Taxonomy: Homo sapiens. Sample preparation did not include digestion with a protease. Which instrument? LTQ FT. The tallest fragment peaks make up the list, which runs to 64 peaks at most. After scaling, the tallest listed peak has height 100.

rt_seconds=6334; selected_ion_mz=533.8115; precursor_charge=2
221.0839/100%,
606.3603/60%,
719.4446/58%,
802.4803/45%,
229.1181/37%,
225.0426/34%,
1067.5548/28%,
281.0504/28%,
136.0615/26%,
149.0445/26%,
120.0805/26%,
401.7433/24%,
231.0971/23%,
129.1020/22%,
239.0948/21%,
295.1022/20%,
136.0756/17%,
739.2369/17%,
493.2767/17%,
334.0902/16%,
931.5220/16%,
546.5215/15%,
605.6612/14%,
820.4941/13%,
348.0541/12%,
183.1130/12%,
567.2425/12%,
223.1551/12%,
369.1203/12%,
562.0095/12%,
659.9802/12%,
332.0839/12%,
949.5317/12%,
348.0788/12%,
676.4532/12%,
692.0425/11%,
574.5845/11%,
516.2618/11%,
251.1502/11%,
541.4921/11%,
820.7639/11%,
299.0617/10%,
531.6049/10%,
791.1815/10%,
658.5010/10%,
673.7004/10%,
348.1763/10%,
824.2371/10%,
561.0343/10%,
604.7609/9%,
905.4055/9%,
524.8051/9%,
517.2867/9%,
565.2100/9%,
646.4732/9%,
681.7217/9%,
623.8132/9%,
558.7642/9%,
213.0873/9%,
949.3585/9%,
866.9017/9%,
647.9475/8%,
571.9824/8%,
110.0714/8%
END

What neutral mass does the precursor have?
1065.608 Da, from (m/z − 1.00728) × 2.

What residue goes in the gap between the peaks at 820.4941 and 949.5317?
The spacing comes out at 129.0376. That corresponds to glutamate (E), residue mass 129.0426.

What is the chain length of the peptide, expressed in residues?
It has 9 residues.

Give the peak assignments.
348.18 y3, 251.15 b2, 493.28 b4, 606.36 b5, 719.44 b6, 820.49 b7, 949.53 b8, 229.12 y2-H2O, 802.48 b7-H2O, 401.74 b7-H2O++, 931.52 b8-H2O, 223.16 a2, 524.81 p-H2O++, 110.07 Imm-H

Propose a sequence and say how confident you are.
HILELLTEV
Assignment confidence: 99%

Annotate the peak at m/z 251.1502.
m/z 251.1502, ion b2, the first 2 residues (HI), charge 1+.